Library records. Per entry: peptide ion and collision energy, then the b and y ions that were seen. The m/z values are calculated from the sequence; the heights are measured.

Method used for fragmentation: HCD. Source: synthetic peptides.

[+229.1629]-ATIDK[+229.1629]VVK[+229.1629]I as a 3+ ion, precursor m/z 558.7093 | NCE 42
-----
1185.761 / 20 (b7)
1086.692 / 30 (b6)
987.624 / 60 (b5)
636.936 / 110 (y7++)
630.366 / 990 (b4)
593.384 / 290 (b7++)
588.428 / 470 (y3)
580.394 / 140 (y6++)
543.850 / 390 (b6++)
522.881 / 1000 (y5++)
515.339 / 260 (b3)
494.316 / 320 (b5++)
489.360 / 480 (y2)
402.255 / 400 (b2)
301.207 / 570 (b1)
-----

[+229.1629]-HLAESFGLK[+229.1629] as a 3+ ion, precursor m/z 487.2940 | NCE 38
-----
971.515 / 40 (b7)
909.524 / 20 (y6)
780.482 / 100 (y5)
767.425 / 140 (b5)
693.450 / 170 (y4)
680.393 / 230 (b4)
551.350 / 340 (b3)
546.381 / 1000 (y3)
489.360 / 300 (y2)
480.313 / 460 (b2)
384.216 / 160 (b5++)
376.276 / 870 (y1)
367.229 / 880 (b1)
340.700 / 230 (b4++)
276.179 / 250 (b3++)
245.184 / 20 (y2++)
240.660 / 240 (b2++)
184.118 / 30 (b1++)
-----

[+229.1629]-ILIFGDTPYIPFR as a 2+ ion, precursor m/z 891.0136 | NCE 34
-----
1606.908 / 10 (b12)
1438.773 / 270 (y12)
1362.787 / 100 (b10)
1325.689 / 210 (y11)
1249.703 / 120 (b9)
1212.605 / 340 (y10)
1065.536 / 180 (y9)
1008.515 / 40 (y8)
989.587 / 180 (b7)
893.488 / 1000 (y7)
888.539 / 620 (b6)
792.440 / 160 (y6)
773.512 / 60 (b5)
716.491 / 180 (b4)
569.422 / 530 (b3)
532.324 / 40 (y4)
456.338 / 830 (b2)
419.240 / 350 (y3)
343.254 / 820 (b1)
322.187 / 10 (y2)
175.119 / 180 (y1)
-----

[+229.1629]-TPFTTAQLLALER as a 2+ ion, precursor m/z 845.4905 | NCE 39
-----
1515.862 / 30 (b12)
1359.763 / 760 (y12)
1273.735 / 40 (b10)
1262.710 / 70 (y11)
1202.698 / 50 (b9)
1115.642 / 140 (y10)
1089.614 / 80 (b8)
1014.594 / 100 (y9)
976.530 / 160 (b7)
913.547 / 90 (y8)
848.472 / 80 (b6)
842.509 / 70 (y7)
777.434 / 70 (b5)
714.451 / 60 (y6)
680.385 / 20 (y12++)
676.387 / 80 (b4)
601.367 / 70 (y5)
575.339 / 70 (b3)
488.283 / 100 (y4)
417.246 / 50 (y3)
331.218 / 1000 (b1)
304.162 / 50 (y2)
175.119 / 380 (y1)
-----

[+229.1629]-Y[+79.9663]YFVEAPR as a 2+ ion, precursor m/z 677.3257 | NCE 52
-----
882.400 / 70 (b4)
881.452 / 40 (y7)
783.332 / 390 (b3)
636.263 / 700 (b2)
571.320 / 40 (y5)
473.200 / 1000 (b1)
472.251 / 60 (y4)
343.209 / 290 (y3)
272.172 / 380 (y2)
175.119 / 740 (y1)
-----

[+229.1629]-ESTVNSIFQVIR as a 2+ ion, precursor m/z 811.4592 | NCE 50
-----
1075.626 / 10 (y9)
976.557 / 20 (y8)
960.520 / 50 (b7)
862.515 / 30 (y7)
847.436 / 520 (b6)
775.482 / 30 (y6)
760.404 / 830 (b5)
662.398 / 60 (y5)
646.361 / 660 (b4)
547.292 / 1000 (b3)
515.330 / 30 (y4)
446.245 / 490 (b2)
387.271 / 80 (y3)
359.213 / 620 (b1)
288.203 / 150 (y2)
175.119 / 960 (y1)
-----

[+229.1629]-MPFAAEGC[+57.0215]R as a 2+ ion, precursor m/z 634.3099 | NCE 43
-----
933.470 / 30 (b7)
907.409 / 810 (y8)
876.449 / 70 (b6)
810.356 / 170 (y7)
747.406 / 190 (b5)
676.369 / 390 (b4)
663.288 / 220 (y6)
605.332 / 270 (b3)
592.251 / 120 (y5)
521.214 / 100 (y4)
458.263 / 100 (b2)
392.171 / 730 (y3)
361.211 / 1000 (b1)
335.150 / 50 (y2)
175.119 / 710 (y1)
-----

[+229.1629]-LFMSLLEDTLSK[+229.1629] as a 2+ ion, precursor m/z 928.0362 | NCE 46
-----
1178.633 / 50 (b8)
1063.606 / 20 (b7)
1034.593 / 10 (y7)
934.563 / 50 (b6)
921.509 / 30 (y6)
821.479 / 140 (b5)
792.466 / 50 (y5)
708.395 / 460 (b4)
677.440 / 130 (y4)
621.363 / 370 (b3)
576.392 / 90 (y3)
490.323 / 700 (b2)
463.308 / 290 (y2)
376.276 / 270 (y1)
343.254 / 1000 (b1)
-----

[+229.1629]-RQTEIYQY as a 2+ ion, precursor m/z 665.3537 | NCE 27
-----
1148.626 / 60 (b7)
1020.568 / 310 (b6)
857.504 / 200 (b5)
744.420 / 120 (b4)
574.817 / 1000 (b7++)
510.787 / 300 (b6++)
473.203 / 30 (y3)
429.256 / 110 (b5++)
372.714 / 140 (b4++)
310.140 / 90 (y2)
182.081 / 70 (y1)
-----

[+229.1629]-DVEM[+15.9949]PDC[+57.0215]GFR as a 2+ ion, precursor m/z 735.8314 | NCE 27
-----
1296.544 / 20 (b9)
1149.475 / 10 (b8)
1126.466 / 30 (y9)
1092.454 / 10 (b7)
1027.397 / 30 (y8)
932.423 / 250 (b6)
898.355 / 50 (y7)
751.319 / 140 (y6)
720.344 / 180 (b4)
573.308 / 240 (b3)
539.240 / 1000 (y4)
444.266 / 100 (b2)
379.209 / 40 (y3)
345.197 / 220 (b1)
175.119 / 150 (y1)
-----

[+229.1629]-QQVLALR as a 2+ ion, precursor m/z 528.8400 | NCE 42
-----
769.477 / 150 (b5)
699.451 / 190 (y6)
698.440 / 390 (b4)
585.356 / 670 (b3)
571.393 / 80 (y5)
486.287 / 1000 (b2)
472.324 / 90 (y4)
359.240 / 120 (y3)
358.229 / 470 (b1)
288.203 / 90 (y2)
175.119 / 830 (y1)
-----